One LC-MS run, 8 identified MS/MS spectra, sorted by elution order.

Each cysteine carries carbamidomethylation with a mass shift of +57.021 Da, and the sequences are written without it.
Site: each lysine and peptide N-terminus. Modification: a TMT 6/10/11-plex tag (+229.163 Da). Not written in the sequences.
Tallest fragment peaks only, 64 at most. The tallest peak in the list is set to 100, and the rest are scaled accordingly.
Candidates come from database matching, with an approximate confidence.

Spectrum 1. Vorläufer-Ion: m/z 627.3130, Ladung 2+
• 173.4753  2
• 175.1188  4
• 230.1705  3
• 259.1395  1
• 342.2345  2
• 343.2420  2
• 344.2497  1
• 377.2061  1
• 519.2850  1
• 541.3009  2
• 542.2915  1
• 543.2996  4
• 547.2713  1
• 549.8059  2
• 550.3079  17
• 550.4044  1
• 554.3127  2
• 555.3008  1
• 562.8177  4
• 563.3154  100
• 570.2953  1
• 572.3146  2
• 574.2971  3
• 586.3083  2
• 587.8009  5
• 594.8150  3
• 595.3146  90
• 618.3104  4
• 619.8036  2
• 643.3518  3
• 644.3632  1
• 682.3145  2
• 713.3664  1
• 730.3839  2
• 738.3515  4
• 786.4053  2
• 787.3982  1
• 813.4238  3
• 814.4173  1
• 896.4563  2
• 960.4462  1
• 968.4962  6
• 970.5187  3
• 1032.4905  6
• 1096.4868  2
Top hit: M[Oxidation]M[Oxidation]SAPAQTR (prob. 90%)
Modified residues: oxidation on M1 and oxidation on M2
Bonds covered: 5 of 8
Order not shown by the fragments: P5-T8
Marked peaks:
175.1188  y1
230.1705  tag ion
259.1395  y2-NH3
377.2061  b1
547.2713  b3-CH4SO
572.3146  y5
595.3146  prec-CH4SO++
618.3104  prec-H2O++
643.3518  y6
682.3145  b4
730.3839  y7
786.4053  b6-CH4SO
813.4238  y8-CH4SO
960.4462  b7-H2O

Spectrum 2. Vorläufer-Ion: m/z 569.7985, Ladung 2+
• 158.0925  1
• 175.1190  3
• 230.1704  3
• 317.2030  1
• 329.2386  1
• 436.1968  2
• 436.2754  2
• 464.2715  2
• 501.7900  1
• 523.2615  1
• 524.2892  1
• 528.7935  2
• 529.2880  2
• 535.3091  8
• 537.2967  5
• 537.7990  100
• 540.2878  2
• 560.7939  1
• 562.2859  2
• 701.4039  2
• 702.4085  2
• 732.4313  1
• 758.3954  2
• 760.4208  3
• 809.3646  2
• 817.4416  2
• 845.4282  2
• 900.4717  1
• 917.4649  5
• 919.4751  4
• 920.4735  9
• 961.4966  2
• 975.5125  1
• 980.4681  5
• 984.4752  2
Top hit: SFAPQGM[Oxidation]R (prob. 90%)
Modified residues: oxidation on M7
Bonds covered: 6 of 7
Order not shown by the fragments: P4-Q5
Marked peaks:
158.0925  y1-NH3
175.1190  y1
230.1704  tag ion
317.2030  b1
436.2754  a2
464.2715  b2
535.3091  b3
537.7990  prec-CH4SO++
540.2878  y5-CH4SO
560.7939  prec-H2O++
758.3954  y7-CH4SO
760.4208  b5
817.4416  b6

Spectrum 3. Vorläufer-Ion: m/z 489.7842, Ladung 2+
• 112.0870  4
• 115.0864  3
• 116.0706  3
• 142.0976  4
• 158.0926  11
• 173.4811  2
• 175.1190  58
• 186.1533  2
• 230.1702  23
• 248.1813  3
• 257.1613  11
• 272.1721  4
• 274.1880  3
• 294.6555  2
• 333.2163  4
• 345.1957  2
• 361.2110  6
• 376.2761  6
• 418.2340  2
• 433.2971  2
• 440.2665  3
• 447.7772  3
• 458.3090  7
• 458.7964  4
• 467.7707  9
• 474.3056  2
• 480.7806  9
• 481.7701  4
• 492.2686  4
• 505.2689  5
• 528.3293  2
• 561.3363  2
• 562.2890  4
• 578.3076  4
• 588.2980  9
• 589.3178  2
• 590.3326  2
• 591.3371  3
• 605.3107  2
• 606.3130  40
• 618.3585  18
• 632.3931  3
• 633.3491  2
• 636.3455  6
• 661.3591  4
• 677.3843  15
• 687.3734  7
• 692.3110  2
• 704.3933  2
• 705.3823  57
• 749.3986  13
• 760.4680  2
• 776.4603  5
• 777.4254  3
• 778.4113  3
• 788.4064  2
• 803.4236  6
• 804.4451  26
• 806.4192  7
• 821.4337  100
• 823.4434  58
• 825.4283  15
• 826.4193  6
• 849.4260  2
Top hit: MGSTVVR (prob. 98%)
Modified residues: only the fixed ones
Bonds covered: 6 of 6
Order not shown by the fragments: none
Marked peaks:
112.0870  imm(R-NH3)
158.0926  y1-NH3
175.1190  y1
230.1702  tag ion
257.1613  y2-NH3
274.1880  y2
333.2163  a1
361.2110  b1
418.2340  b2
474.3056  y4
480.7806  prec-H2O++
505.2689  b3
561.3363  y5
588.2980  b4-H2O
606.3130  b4
618.3585  y6
677.3843  a5
687.3734  b5-H2O
705.3823  b5
776.4603  a6
804.4451  b6

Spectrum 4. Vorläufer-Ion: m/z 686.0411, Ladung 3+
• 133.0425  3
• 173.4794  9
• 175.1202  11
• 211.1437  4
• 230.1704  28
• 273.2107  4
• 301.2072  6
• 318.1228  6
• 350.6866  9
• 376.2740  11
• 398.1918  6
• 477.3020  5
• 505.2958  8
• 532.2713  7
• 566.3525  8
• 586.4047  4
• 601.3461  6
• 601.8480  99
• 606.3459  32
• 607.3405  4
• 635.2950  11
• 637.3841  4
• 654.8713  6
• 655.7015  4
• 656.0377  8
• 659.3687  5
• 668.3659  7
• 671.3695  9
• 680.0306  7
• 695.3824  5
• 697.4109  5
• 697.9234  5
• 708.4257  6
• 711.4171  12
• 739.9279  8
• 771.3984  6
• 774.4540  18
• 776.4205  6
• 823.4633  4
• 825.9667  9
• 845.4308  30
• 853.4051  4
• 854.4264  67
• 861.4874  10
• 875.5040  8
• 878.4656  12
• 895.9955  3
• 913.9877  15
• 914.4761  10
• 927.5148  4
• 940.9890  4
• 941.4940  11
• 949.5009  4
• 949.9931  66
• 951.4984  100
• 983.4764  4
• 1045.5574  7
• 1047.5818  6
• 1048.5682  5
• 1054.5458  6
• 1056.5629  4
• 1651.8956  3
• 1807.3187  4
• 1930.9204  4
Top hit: AGFYADKPIGATACR (prob. 99%)
Modified residues: only the fixed ones
Bonds covered: 12 of 14
Order not shown by the fragments: G2-F3, A11-T12
Marked peaks:
133.0425  imm(C(cam))
175.1202  y1
211.1437  int(PI)
230.1704  tag ion
273.2107  a1
301.2072  b1
318.1228  y2-NH3
477.3020  a3
505.2958  b3
601.8480  y9++
606.3459  b7++
635.2950  y6
654.8713  b8++
659.3687  y10++
668.3659  b4
680.0306  prec-H2O+++
711.4171  b9++
739.9279  b10++
776.4205  y12++
825.9667  b12++
845.4308  y8
854.4264  b6
861.4874  b13++
878.4656  y14++
941.4940  b14++

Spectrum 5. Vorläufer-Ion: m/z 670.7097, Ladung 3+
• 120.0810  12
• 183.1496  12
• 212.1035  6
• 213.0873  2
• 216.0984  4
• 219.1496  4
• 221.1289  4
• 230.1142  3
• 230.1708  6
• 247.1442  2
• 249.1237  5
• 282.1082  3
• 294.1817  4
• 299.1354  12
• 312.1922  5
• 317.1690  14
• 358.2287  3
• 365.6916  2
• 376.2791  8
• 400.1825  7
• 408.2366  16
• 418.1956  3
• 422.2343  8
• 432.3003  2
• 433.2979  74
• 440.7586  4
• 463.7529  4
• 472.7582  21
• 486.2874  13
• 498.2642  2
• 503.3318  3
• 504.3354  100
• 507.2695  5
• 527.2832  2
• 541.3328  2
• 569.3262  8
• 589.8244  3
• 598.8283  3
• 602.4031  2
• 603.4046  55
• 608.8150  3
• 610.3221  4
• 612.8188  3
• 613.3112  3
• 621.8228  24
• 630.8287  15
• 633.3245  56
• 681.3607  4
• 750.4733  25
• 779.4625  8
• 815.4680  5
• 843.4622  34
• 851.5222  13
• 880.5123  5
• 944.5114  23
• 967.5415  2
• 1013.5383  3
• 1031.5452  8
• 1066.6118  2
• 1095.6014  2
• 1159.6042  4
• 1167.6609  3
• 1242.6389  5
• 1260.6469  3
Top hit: QQM[Oxidation]PITSQTFVAGK (prob. 99%)
Modified residues: oxidation on M3
Bonds covered: 12 of 13
Order not shown by the fragments: P4-I5
Marked peaks:
120.0810  imm(F)
212.1035  int(QT-H2O)
216.0984  int(SQ)
219.1496  int(FV-CO)
221.1289  int(TF-CO)
230.1142  int(QT)
230.1708  tag ion
247.1442  int(FV)
249.1237  int(TF)
294.1817  int(PIT-H2O)
312.1922  int(PIT)
358.2287  b1
376.2791  y1
418.1956  int(TSQT)
433.2979  y2
486.2874  b2
504.3354  y3
527.2832  int(PITSQ)
569.3262  b3-CH4SO
603.4046  y4
633.3245  b3
750.4733  y5
779.4625  b5-CH4SO
815.4680  a5
843.4622  b5
851.5222  y6
880.5123  b6-CH4SO
944.5114  b6
967.5415  b7-CH4SO
1013.5383  b7-H2O
1031.5452  b7
1066.6118  y8
1095.6014  b8-CH4SO
1159.6042  b8
1167.6609  y9
1242.6389  b9-H2O
1260.6469  b9

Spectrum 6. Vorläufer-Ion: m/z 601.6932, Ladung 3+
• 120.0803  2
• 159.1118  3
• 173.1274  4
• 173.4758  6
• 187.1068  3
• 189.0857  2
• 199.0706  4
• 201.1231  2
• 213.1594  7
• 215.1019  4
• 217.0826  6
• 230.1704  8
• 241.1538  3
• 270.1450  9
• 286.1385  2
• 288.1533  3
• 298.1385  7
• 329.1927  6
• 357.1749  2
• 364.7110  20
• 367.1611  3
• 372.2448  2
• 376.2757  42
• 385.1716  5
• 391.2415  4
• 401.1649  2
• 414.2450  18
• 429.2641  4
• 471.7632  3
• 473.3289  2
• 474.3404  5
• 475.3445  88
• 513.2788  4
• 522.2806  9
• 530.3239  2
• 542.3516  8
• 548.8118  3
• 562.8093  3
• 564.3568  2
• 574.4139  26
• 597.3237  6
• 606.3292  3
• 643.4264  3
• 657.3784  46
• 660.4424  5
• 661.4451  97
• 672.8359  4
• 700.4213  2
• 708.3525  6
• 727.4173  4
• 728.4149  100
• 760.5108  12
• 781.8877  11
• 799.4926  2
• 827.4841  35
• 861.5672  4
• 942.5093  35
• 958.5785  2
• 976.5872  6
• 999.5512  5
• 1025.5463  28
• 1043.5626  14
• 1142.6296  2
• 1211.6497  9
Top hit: AAGLDAVDTVSVVK (prob. 99%)
Modified residues: only the fixed ones
Bonds covered: 12 of 13
Order not shown by the fragments: A1-A2
Marked peaks:
159.1118  int(VS-CO)
173.1274  int(TV-CO)
187.1068  int(VS)
189.0857  int(DT-CO)
199.0706  int(DT-H2O)
201.1231  int(TV)
215.1019  int(VD)
217.0826  int(DT)
230.1704  tag ion
270.1450  int(TVS-H2O)
286.1385  int(GLD)
288.1533  int(TVS)
357.1749  int(AGLD)
372.2448  b2
376.2757  y1
401.1649  int(DAVD)
429.2641  b3
475.3445  y2
542.3516  b4
574.4139  y3
657.3784  b5
661.4451  y4
700.4213  a6
728.4149  b6
760.5108  y5
799.4926  a7
827.4841  b7
861.5672  y6
942.5093  b8
958.5785  y7-H2O
976.5872  y7
1025.5463  b9-H2O
1043.5626  b9
1142.6296  b10
1211.6497  b11-H2O

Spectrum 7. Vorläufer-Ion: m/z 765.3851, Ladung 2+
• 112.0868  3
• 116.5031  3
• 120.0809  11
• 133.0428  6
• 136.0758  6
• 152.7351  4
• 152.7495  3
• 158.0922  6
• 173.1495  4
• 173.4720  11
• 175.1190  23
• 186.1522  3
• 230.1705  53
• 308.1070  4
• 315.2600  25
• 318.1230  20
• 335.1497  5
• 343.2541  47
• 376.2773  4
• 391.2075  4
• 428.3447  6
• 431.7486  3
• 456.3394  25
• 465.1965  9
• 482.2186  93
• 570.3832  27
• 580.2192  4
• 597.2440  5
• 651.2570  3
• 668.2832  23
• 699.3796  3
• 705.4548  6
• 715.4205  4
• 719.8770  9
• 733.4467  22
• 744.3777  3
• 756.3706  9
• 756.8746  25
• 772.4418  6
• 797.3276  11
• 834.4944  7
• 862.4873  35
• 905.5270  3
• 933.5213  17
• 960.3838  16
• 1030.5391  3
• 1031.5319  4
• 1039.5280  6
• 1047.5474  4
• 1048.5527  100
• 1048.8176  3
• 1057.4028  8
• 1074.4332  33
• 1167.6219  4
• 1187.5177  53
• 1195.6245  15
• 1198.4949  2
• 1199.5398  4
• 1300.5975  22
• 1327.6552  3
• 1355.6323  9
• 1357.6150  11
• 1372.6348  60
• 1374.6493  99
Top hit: LLNYEADFCR (prob. 99%)
Modified residues: only the fixed ones
Bonds covered: 9 of 9
Order not shown by the fragments: none
Marked peaks:
112.0868  imm(R-NH3)
120.0809  imm(F)
133.0428  imm(C(cam))
136.0758  imm(Y)
158.0922  y1-NH3
175.1190  y1
230.1705  tag ion
308.1070  int(FC)
315.2600  a1
318.1230  y2-NH3
335.1497  y2
343.2541  b1
428.3447  a2
456.3394  b2
465.1965  y3-NH3
482.2186  y3
570.3832  b3
580.2192  y4-NH3
597.2440  y4
651.2570  y5-NH3
668.2832  y5
705.4548  a4
733.4467  b4
756.8746  prec-NH3++
797.3276  y6
834.4944  a5
862.4873  b5
905.5270  a6
933.5213  b6
960.3838  y7
1030.5391  b7-H2O
1031.5319  b7-NH3
1048.5527  b7
1057.4028  y8-NH3
1074.4332  y8
1167.6219  a8
1187.5177  y9
1195.6245  b8

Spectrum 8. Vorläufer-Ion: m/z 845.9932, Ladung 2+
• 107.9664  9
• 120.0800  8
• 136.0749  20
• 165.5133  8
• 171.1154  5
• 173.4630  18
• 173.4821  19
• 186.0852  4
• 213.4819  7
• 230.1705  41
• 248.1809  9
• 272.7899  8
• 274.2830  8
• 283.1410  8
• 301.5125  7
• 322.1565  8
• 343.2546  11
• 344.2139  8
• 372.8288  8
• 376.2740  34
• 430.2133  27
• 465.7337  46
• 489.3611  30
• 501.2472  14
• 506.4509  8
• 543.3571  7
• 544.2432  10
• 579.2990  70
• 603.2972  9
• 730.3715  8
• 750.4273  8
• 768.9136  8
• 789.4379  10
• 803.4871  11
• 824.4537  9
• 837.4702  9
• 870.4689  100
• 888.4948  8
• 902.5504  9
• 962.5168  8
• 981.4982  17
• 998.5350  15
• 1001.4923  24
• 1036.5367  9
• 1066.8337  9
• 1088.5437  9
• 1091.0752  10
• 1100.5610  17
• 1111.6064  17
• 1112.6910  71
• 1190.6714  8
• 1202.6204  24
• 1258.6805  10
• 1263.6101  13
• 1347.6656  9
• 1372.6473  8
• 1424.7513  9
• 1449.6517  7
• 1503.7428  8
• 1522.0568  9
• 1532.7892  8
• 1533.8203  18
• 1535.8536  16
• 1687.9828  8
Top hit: FSDPIVQADIK (prob. 95%)
Modified residues: only the fixed ones
Bonds covered: 5 of 10
Order not shown by the fragments: F1-D3, P4-I5, Q7-D9
Marked peaks:
120.0800  imm(F)
230.1705  tag ion
376.2740  y1
489.3611  y2
579.2990  b3
789.4379  b5
803.4871  y5
837.4702  prec-NH3++
888.4948  b6
902.5504  y6
998.5350  b7-H2O
1112.6910  y8
1202.6204  b9

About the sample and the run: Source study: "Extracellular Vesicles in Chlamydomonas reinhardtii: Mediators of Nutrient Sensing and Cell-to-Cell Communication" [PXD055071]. This sample is of Chlamydomonas reinhardtii origin. Conditions of this sample: material: extracellular vesicles from culture medium. enzyme=trypsin. Mass spectrometer Orbitrap Fusion, fragmentation HCD.